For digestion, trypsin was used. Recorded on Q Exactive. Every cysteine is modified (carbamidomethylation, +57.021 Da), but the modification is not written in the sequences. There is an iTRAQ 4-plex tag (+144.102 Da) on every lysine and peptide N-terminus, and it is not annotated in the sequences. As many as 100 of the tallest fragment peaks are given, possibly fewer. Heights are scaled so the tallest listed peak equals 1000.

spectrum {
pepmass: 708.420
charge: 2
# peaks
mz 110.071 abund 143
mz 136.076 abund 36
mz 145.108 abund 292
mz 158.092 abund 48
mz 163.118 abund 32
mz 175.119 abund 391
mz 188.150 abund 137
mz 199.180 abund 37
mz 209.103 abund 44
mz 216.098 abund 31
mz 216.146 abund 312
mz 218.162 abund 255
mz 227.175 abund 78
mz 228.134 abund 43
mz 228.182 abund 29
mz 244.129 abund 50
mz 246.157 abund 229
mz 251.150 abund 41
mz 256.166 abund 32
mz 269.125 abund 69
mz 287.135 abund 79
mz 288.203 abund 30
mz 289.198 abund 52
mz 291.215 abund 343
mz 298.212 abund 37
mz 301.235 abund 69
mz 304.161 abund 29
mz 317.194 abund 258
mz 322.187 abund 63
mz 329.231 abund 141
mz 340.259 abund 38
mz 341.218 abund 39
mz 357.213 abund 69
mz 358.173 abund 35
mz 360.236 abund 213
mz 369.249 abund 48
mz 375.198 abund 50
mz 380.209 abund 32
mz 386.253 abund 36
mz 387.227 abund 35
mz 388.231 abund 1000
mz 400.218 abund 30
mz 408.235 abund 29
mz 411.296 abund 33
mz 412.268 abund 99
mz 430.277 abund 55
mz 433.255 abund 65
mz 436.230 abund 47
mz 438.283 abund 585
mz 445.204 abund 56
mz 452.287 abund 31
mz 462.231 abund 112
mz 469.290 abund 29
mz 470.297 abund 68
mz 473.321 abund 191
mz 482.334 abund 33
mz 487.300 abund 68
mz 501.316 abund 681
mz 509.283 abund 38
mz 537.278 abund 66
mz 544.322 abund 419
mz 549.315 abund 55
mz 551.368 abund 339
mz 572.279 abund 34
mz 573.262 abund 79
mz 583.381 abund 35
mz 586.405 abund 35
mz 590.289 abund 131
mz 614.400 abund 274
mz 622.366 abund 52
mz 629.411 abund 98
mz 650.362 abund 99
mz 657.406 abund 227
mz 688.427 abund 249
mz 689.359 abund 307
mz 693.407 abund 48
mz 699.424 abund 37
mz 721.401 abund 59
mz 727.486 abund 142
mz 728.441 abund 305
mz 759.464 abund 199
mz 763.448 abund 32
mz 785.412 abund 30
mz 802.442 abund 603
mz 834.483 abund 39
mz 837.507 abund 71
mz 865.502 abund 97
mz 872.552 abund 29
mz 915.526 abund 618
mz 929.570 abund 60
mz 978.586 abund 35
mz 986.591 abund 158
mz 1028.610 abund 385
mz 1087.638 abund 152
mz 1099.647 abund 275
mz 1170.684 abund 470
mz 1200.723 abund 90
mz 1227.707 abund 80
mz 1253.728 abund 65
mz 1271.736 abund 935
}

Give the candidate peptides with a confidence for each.
TAALILVQSAER
Reliability: 99%
Not ruled out: none

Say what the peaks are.
388.231 = b3; 501.316 = b4; 915.526 = y8; 802.442 = y7; 1170.684 = y11; 175.119 = y1; 1028.610 = y9; 689.359 = y6; 145.108 = whole tag; 1099.647 = y10; 614.400 = b5; 317.194 = b2; 218.162 = a1; 246.157 = b1; 360.236 = a3; 473.321 = a4; 727.486 = b6; 590.289 = y5; 462.231 = y4; 287.135 = y2-NH3; 573.262 = y5-NH3; 227.175 = int LI; 445.204 = y4-NH3; 289.198 = a2; 375.198 = y3; 158.092 = y1-NH3; 369.249 = int AALI; 228.134 = int VQ; 341.218 = int LVQ; 340.259 = int LIL; 199.180 = int LI-CO; 298.212 = int ALI; 358.173 = y3-NH3; 586.405 = a5; 572.279 = y5-H2O; 411.296 = int ALIL; 256.166 = int AAL; 216.098 = int QS; 785.412 = y7-NH3; 304.161 = y2

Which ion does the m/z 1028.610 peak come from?
It is y9 at m/z 1028.610: the last 9 residues (LILVQSAER), charge 1+.

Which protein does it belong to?
IQ and AAA domain-containing protein 1-like (Iqca1l, A6H690), residues 161 to 172.

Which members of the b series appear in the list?
b1, b2, b3, b4, b5 and b6.